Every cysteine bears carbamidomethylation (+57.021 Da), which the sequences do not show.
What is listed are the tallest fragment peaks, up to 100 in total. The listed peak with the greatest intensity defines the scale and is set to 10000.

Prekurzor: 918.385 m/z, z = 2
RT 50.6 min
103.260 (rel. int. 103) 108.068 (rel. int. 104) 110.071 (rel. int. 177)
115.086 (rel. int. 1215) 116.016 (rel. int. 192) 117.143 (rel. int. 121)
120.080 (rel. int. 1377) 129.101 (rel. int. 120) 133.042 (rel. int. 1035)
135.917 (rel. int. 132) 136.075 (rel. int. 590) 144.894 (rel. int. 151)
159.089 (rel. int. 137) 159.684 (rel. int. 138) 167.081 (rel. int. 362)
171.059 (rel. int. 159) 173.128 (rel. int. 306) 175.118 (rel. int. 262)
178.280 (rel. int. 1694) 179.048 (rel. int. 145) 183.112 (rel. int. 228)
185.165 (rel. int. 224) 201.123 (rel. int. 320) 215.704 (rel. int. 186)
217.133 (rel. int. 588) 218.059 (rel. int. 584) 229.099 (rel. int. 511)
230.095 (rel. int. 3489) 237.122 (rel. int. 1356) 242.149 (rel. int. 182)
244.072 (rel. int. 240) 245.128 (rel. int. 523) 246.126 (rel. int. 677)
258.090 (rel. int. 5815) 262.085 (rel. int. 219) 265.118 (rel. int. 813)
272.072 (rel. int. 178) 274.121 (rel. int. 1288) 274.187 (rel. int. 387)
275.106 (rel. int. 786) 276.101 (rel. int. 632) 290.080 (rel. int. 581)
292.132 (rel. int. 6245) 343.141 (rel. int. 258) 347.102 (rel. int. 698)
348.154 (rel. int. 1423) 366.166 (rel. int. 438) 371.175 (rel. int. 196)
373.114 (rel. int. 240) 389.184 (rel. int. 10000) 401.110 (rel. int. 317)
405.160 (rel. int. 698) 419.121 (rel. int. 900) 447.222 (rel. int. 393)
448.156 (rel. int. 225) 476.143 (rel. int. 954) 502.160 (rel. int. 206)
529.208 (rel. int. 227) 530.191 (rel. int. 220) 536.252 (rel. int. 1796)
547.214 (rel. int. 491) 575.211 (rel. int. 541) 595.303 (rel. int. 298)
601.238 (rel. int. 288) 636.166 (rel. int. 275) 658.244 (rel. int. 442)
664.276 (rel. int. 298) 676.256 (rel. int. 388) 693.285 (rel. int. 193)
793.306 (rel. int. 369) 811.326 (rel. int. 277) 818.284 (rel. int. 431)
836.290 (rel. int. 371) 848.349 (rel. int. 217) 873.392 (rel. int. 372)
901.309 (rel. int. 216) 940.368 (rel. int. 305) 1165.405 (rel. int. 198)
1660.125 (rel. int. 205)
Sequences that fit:
* TYTVGCEECTVFPCL | near certain
Calculated mass: 1834.7576 Da | Matched intensity: 74% | Bond coverage: 7 of 14 | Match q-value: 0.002 | Species: Homo sapiens | Measured neutral mass: 1834.755 Da
Explained peaks:
120.080 → imm F
133.042 → imm C(cam)
136.075 → imm Y
173.128 → int. TV-CO
183.112 → int. TV-H2O
201.123 → int. TV
217.133 → int. FP-CO
218.059 → int. GC
230.095 → int. PC-CO
237.122 → a2
244.072 → int. CT-H2O
245.128 → int. FP
258.090 → int. PC
262.085 → int. CT
265.118 → b2
272.072 → int. CE-H2O
274.121 → y2-H2O
290.080 → int. CE
292.132 → y2
347.102 → int. GCE
348.154 → b3-H2O
366.166 → b3
371.175 → y3-H2O
389.184 → y3
401.110 → int. CEE-H2O
405.160 → int. FPC
419.121 → int. CEE
447.222 → b4-H2O
476.143 → int. GCEE
536.252 → y4
664.276 → b6-H2O
811.326 → b7
940.368 → b8

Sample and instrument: This one is from Homo sapiens. Sample details: material: conditioned medium; strain: leader subpopulation. Proteins were subjected to digestion with trypsin. How were the spectra acquired? On Thermo Orbitrap Fusion Lumos Tribrid, using HCD.